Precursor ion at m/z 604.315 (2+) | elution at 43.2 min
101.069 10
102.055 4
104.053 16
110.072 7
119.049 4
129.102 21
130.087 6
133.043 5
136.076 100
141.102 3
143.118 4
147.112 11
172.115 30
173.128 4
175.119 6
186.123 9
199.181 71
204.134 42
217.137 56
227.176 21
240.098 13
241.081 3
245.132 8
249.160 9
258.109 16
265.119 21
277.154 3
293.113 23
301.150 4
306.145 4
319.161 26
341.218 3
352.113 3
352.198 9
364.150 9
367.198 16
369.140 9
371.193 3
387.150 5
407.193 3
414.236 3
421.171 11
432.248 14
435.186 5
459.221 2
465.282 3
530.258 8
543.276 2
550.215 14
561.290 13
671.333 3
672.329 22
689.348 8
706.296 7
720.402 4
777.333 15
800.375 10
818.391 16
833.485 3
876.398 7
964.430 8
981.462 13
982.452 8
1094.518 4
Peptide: LLYEQEIDGK
Conf.: very strong
Theoretical neutral mass: 1206.6132 Da; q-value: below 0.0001; Observed mass: 1206.615 Da; Stretches of unproven order: none
Marked peaks: imm. E (102.055); y1-H2O (129.102); y1-NH3 (130.087); imm. Y (136.076); y1 (147.112); y2-H2O (186.123); a2 (199.181); y2 (204.134); b2 (227.176); int EQ-H2O (240.098); int LY-CO (249.160); int EQ (258.109); int YE-CO (265.119); int LY (277.154); int YE (293.113); y3-H2O (301.150); y3 (319.161); int EQE-H2O (369.140); int QEI (371.193); int EQE (387.150); y4-H2O (414.236); int YEQ (421.171); y4 (432.248); y5-H2O (543.276); int YEQE (550.215); y5 (561.290); y6-H2O (671.333); y6-NH3 (672.329); y6 (689.348); y7-H2O (800.375); y7 (818.391); y8-NH3 (964.430); y8 (981.462)
Probable co-eluting peptide: LTHLPTGIVVAC(cam)QNER/3 at m/z 603.32, with y1 (175.119); b3 (352.198); b4 (465.282); y5 (706.296); b7 (720.402); y6 (777.333); b8 (833.485); y7 (876.398)

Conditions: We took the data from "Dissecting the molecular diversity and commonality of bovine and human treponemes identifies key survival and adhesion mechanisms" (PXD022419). Sample conditions: material: cell pellet. Proteolytic enzyme: trypsin. These spectra were measured on Q Exactive.